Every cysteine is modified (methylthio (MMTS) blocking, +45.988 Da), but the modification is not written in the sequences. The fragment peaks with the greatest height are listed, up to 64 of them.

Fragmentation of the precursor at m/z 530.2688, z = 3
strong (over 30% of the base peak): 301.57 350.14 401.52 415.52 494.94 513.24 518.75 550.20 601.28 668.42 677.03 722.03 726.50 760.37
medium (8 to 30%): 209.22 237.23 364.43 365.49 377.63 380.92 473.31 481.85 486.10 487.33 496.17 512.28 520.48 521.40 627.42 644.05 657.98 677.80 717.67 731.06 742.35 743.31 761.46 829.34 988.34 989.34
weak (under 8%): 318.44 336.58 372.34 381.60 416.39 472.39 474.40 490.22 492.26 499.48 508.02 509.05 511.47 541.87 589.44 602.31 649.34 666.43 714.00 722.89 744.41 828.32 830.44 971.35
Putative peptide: HVVHQPMPHNHQK 0.99
Calculated monoisotopic mass: 1587.7841 Da; Precursor mass error: +0.3 ppm; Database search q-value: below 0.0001; Species: Bemisia tabaci; Order not shown by the fragments: P8-N10
Annotated peaks: 209.22 a2+, 237.23 b2+ or b4++, 301.57 b5++, 350.14 b6++, 380.92 y6++, 415.52 b7++, 473.31 b4+, 474.40 b4+ M+1, 481.85 b12+++, 494.94 y8++, 589.44 b10++, 601.28 b5+, 602.31 b5+ M+1, 627.42 y10++, 657.98 b11++, 677.03 y11++, 722.03 b12++, 726.50 y12++, 743.31 y6-NH3+, 744.41 y6-NH3+ M+1, 760.37 y6+, 761.46 y6+ M+1, 829.34 b7+, 830.44 b7+ M+1, 988.34 y8+, 989.34 y8+ M+1

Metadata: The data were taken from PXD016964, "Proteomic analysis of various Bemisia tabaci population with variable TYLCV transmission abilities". The sample material stems from Bemisia tabaci. The sample: material: whole adult insects; medium: cotton seedlings. The digesting enzyme was trypsin. For these measurements the instrument was LTQ Orbitrap Velos. Low-resolution MS/MS; allow 0.5 m/z on fragment masses.